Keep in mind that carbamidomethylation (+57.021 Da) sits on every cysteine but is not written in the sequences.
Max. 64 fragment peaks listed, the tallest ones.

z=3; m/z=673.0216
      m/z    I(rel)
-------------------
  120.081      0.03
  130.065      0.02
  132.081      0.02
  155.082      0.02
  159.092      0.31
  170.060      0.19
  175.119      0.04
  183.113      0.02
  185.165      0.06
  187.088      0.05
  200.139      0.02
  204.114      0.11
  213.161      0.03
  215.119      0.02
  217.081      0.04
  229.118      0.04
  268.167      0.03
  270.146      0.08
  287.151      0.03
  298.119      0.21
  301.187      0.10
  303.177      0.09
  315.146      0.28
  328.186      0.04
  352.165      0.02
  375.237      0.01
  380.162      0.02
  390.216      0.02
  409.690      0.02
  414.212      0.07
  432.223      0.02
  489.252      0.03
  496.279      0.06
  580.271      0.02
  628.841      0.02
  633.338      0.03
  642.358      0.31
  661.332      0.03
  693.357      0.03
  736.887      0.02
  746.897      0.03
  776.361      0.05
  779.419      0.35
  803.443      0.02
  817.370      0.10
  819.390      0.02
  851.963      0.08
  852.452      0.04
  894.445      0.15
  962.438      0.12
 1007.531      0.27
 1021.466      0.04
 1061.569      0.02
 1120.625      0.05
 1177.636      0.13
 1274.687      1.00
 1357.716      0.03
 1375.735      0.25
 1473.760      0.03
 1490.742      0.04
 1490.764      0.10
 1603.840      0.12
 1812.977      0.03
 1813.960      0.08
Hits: {"WQVIDTPGILDHPLEQR": "almost certain"}
Modified residues: none
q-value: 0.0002
Neutral mass: 2016.043 Da
Marked peaks:
- int. PG, 155.082
- immonium W, 159.092
- y1, 175.119
- int. VI-CO, 185.165
- int. VI, 213.161
- int. DT, 217.081
- int. ID, 229.118
- int. PGI, 268.167
- a2, 287.151
- b2-NH3, 298.119
- y2, 303.177
- b2, 315.146
- int. VID, 328.186
- y6++, 390.216
- b3, 414.212
- y3, 432.223
- int. PGILD, 496.279
- y11-H2O++, 628.841
- int. PGILDH, 633.338
- y5, 642.358
- b13++, 736.887
- y6, 779.419
- y15++, 851.963
- y7, 894.445
- y8, 1007.531
- y9, 1120.625
- y10, 1177.636
- y11, 1274.687
- y12, 1375.735
- y13, 1490.764
- y14, 1603.840
- y16-H2O, 1812.977
- y16-NH3, 1813.960

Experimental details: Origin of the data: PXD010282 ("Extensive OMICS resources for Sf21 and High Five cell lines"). Species in the dataset: Spodoptera frugiperda and Trichoplusia ni. The sample: strain: High Five; material: cells; extract: tryptic peptides, high pH reversed-phase prefractionated; method: MaxQuant Andromeda peak list, HCD FTMS. Protease: trypsin. Where isotope peaks gave a fragment's charge, it was converted to its singly charged m/z.